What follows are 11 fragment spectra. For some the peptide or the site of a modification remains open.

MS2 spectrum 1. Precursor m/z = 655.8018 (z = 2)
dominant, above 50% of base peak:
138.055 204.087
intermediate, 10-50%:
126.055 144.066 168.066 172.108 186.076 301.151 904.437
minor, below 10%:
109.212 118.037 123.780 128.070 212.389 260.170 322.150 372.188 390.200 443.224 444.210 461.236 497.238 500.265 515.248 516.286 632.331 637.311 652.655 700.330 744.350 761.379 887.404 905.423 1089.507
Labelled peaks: no ion series assigned
Proposed sequence: none found

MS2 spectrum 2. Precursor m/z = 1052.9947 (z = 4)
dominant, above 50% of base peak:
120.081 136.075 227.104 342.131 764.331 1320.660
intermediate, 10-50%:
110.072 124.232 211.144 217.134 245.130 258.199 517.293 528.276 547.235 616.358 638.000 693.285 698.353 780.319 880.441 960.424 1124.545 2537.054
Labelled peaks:
| m/z | ion |
|---|---|
| 693.285 | y5 |
| 764.331 | y6 +A |
| 528.276 | b5 |
| 342.131 | PED internal |
| 110.072 | immonium H |
| 120.081 | immonium F |
| 136.075 | immonium Y |
Proposed sequence: GKDINPEFQIGAM[Oxidation]VSHVPIYPFSSNPEDVM[Oxidation]LAEEEMR (55%)

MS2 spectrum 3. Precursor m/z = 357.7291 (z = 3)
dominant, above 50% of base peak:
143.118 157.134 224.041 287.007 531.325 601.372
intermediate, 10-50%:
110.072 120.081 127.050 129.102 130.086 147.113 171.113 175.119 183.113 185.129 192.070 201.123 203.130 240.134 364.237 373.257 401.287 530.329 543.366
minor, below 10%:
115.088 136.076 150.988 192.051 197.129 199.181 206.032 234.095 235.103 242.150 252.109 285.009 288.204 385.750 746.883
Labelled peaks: no ion series assigned
Proposed sequence: none found

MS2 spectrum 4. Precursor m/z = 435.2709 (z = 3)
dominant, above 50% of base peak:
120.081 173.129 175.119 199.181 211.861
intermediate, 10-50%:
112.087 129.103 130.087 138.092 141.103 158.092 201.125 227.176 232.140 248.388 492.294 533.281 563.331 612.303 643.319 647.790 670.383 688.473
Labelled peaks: no ion series assigned
Proposed sequence: unknown

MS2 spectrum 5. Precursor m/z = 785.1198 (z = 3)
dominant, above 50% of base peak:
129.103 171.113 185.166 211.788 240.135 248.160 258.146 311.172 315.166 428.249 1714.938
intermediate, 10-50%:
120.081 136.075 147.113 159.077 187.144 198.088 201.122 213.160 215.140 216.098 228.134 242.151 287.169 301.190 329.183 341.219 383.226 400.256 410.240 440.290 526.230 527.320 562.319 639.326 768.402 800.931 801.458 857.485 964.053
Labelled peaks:
| m/z | ion |
|---|---|
| 147.113 | y1 +K |
| 248.160 | y2 +T |
| 562.319 | y6 |
| 800.931 | y16++ |
| 857.485 | y17++ +L |
| 171.113 | b2 +LG |
| 258.146 | b3 +S |
| 329.183 | b4 +A |
| 428.249 | b5 +V |
| 129.103 | y1-H2O |
| 240.135 | b3-H2O |
| 311.172 | b4-H2O |
| 410.240 | b5-H2O |
| 400.256 | a5 |
| 159.077 | SA internal |
| 185.166 | VI-CO internal |
| 198.088 | GSA-H2O internal |
| 201.122 | IS internal |
| 213.160 | VI internal |
| 216.098 | GSA internal |
| 228.134 | VQ internal |
| 242.151 | LGA internal |
| 315.166 | NIS internal |
| 341.219 | VLGA internal |
Proposed sequence: LGSAVIVLGAVQNDKVNISAGVTK (90%)

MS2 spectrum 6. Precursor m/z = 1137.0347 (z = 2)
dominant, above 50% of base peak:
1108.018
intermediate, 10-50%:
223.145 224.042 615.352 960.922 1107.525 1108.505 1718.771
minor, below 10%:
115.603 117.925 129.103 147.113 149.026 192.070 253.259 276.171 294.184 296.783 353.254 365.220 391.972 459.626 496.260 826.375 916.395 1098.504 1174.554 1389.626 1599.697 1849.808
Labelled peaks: no ion series assigned
Proposed sequence: no confident match

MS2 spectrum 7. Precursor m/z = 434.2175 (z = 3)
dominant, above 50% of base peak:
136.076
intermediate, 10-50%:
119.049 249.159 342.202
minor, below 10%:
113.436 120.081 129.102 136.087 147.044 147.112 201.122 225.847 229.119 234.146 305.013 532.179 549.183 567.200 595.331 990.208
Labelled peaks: no ion series assigned
Proposed sequence: none found

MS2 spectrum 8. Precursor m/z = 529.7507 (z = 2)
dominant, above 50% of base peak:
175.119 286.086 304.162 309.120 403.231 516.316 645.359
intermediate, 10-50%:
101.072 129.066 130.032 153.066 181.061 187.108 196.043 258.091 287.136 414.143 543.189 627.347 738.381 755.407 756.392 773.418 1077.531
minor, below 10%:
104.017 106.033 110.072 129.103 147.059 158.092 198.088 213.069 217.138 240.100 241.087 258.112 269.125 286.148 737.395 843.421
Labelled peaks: no ion series assigned
Proposed sequence: no reliable match

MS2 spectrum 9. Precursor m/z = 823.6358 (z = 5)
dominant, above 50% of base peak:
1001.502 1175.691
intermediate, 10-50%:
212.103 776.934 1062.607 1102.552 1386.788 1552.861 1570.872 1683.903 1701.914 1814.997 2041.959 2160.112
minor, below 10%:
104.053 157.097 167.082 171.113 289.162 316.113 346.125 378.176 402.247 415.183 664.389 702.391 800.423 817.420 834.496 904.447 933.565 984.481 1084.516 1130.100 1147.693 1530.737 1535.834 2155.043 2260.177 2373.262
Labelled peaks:
| m/z | ion |
|---|---|
| 289.162 | y2 +NR |
| 402.247 | y3 +L |
| 702.391 | y6 +TAQ |
| 817.420 | y7 +D |
| 904.447 | y8 +S |
| 1001.502 | y9 +P |
| 1102.552 | y10 +T |
| 1530.737 | y14 |
| 664.389 | b6 |
| 834.496 | b8 +LG |
| 933.565 | b9 +V |
| 1062.607 | b10 +E |
| 1175.691 | b11 +I |
| 1386.788 | b13 +PN |
| 1570.872 | b15 +PS |
| 1701.914 | b16 +M |
| 1814.997 | b17 +I |
| 2160.112 | b20 +SEE |
| 1130.100 | b21++ +V |
| 984.481 | y9-NH3 |
| 1552.861 | b15-H2O |
| 776.934 | b15-H2O++ |
| 1683.903 | b16-H2O |
| 1147.693 | a11 |
| 157.097 | GV internal |
| 171.113 | LG internal |
| 212.103 | PN internal |
| 316.113 | AED internal |
| 346.125 | SEE internal |
| 415.183 | VAED internal |
| 104.053 | immonium M |
Proposed sequence: RVTGHLLGVEIPNPSMISEEVIIVAEDLTPSDTAQLNR (99%)

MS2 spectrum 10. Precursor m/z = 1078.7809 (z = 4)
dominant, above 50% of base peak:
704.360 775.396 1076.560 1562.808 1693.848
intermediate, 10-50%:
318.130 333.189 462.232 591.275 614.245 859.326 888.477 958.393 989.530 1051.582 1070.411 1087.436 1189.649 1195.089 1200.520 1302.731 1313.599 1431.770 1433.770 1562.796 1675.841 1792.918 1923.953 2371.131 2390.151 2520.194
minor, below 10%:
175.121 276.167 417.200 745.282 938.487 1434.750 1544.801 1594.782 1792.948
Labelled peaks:
| m/z | ion |
|---|---|
| 175.121 | y1 +R |
| 276.167 | y2 +T |
| 333.189 | y3 +G |
| 462.232 | y4 +E |
| 591.275 | y5 +E |
| 704.360 | y6 +I |
| 775.396 | y7 +A |
| 888.477 | y8 +I |
| 989.530 | y9 +T |
| 1076.560 | y10 +S |
| 1189.649 | y11 +I |
| 1302.731 | y12 +L |
| 1431.770 | y13 +E |
| 1195.089 | y22++ |
| 2520.194 | y23 +M |
| 318.130 | b3 +TTD |
| 417.200 | b4 +V |
| 1051.582 | b10 |
| 1433.770 | b14 |
| 1562.808 | b15 +E |
| 1693.848 | b16 +M |
| 1792.918 | b17 +V |
| 1923.953 | b18 +M |
| 2371.131 | y22-H2O |
| 1544.801 | b15-H2O |
| 1675.841 | b16-H2O |
| 2390.151 | b23-H2O |
| 614.245 | PGDNTE internal |
Proposed sequence: TTDVTGIIHLPEGVEMVMPGDNTEMNVELISTIAIEEGTR (99%)

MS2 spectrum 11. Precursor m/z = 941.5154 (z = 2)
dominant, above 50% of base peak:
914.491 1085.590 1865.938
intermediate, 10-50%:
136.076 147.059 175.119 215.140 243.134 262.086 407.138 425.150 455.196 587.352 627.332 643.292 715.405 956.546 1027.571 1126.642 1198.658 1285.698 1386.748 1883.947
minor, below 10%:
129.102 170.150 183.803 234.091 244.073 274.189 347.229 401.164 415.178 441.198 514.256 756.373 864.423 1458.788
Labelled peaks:
| m/z | ion |
|---|---|
| 347.229 | y3 +SLK |
| 914.491 | y8 |
| 1027.571 | y9 +I |
| 1126.642 | y10 +V |
| 243.134 | b2 +LE |
| 643.292 | b6 |
| 756.373 | b7 +L |
| 129.102 | y1-H2O |
| 215.140 | a2 |
| 401.164 | VDAD internal |
| 415.178 | EVDA internal |
Proposed sequence: LEVDADLVIPNQDLSLK (90%)

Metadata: Sample source (organism): Bacillus subtilis subsp. subtilis str. 168. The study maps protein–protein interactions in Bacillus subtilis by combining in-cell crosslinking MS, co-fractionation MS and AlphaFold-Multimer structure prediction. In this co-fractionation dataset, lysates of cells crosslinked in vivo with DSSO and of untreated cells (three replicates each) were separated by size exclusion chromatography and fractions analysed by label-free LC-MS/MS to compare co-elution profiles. The sample was digested using trypsin. Instrument for these spectra: Q Exactive.